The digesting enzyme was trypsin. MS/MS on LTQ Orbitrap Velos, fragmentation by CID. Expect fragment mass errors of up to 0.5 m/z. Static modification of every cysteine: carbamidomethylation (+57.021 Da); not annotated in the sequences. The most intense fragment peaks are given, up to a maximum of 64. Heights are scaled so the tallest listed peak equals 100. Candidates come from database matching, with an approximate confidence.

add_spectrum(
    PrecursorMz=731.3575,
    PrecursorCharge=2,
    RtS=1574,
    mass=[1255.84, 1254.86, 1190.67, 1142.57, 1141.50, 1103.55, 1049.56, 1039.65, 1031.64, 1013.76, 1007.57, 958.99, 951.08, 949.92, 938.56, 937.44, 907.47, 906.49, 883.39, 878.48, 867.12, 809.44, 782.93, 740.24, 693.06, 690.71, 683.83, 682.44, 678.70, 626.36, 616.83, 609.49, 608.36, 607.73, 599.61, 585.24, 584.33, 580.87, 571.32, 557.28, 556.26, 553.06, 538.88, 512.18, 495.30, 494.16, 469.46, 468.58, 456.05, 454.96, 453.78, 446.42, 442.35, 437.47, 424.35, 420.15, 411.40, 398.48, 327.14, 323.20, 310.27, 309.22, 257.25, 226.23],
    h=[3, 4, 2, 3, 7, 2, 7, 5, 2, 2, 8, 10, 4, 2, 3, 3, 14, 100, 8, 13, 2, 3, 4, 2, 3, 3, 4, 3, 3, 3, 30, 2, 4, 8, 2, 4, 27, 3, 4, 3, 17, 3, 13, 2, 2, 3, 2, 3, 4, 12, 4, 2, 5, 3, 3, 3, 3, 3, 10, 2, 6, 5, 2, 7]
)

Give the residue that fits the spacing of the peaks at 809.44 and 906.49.
Here the gap is 97.05, a match for proline (P) with its residue mass of 97.05.

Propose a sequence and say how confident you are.
DNPQTPPQPQSPR
Probability: 99%

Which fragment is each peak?
584.33 (y5) | 809.44 (y7 +PQ) | 906.49 (y8 +P) | 453.78 (y8^2) | 1007.57 (y9 +T) | 616.83 (y11^2 +PQ) | 327.14 (b3 +DNP) | 556.26 (b5 +QT) | 878.48 (b8 +PPQ) | 1103.55 (b10 +PQ) | 1190.67 (b11 +S) | 309.22 (b3-H2O) | 557.28 (b5 iso1) | 585.24 (y5 iso1) | 907.47 (y8 iso1)

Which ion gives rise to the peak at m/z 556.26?
The signal at m/z 556.26 is annotated b5: the first 5 residues (DNPQT), charge 1+.

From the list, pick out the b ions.
b3, b5, b8, b10 and b11.

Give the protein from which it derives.
Mitochondrial associated cysteine-rich protein (SMCP, Q5S233), residues 77 to 89.

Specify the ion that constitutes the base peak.
For m/z 906.49, the assignment is y8: the last 8 residues (PPQPQSPR), charge 1+.